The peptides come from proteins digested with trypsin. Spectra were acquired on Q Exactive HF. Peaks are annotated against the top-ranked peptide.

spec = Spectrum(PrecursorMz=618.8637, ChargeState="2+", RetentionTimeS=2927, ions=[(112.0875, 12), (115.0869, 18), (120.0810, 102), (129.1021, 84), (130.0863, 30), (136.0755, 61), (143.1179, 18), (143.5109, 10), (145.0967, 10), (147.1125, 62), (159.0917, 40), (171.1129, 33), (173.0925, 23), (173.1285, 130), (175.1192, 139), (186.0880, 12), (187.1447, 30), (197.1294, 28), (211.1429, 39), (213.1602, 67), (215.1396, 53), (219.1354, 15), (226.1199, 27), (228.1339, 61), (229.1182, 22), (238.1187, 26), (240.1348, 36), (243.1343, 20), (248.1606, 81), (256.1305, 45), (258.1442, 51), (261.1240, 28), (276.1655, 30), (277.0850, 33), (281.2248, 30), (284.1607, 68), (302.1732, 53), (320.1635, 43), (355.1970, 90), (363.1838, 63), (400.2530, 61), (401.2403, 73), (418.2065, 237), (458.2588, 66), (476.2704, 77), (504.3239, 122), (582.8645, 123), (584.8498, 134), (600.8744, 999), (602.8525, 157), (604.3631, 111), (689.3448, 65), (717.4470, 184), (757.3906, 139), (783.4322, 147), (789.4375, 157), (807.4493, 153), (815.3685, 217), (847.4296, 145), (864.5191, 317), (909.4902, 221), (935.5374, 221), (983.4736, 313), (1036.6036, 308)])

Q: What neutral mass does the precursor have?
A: 1235.713 Da, the result of (m/z minus 1.00728) times 2.

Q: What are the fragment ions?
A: y7 (864.5191); y9 (1036.6036); y6 (717.4470); a2 (173.1285); y5 (604.3631); immonium F (120.0810); b4-H2O (355.1970); y1-H2O (129.1021); b3-H2O (284.1607); internal-LTDK (458.2588); y1 (147.1125); b3 (302.1732); y1-NH3 (130.0863)

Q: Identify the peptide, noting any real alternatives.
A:
1. SLTAFLTDKIK (almost certain)

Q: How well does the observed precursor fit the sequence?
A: Calculation gives m/z 618.8635, hence an error of +0.2 ppm.